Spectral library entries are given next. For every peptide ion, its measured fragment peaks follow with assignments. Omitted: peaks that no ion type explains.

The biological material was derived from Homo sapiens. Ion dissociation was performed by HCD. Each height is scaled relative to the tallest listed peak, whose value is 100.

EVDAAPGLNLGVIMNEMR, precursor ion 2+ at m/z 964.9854
[1443.75]=100 [y(13)]
[949.46]=40 [y(8)]
[326.14]=28 [b(3)-H2O]
[1176.59]=22 [y(10)]
[793.37]=21 [y(6)]
[680.28]=15 [y(5)]
[1062.55]=15 [y(9)]
[722.38]=15 [y(13)++]
[415.18]=12 [b(4)]
[397.17]=12 [b(4)-H2O]
[258.11]=12 [int(DAA)]
[211.11]=12 [b(2)-H2O]
[382.21]=12 [int(PGLN)]
[344.15]=11 [b(3)]
[495.29]=10 [int(PGLNL)]
[187.07]=10 [int(DA)]
[306.16]=10 [y(2)]
[201.12]=9 [a(2)]
[155.08]=9 [int(PG)]
[1346.70]=8 [y(12)]
Posterior probability: 0.99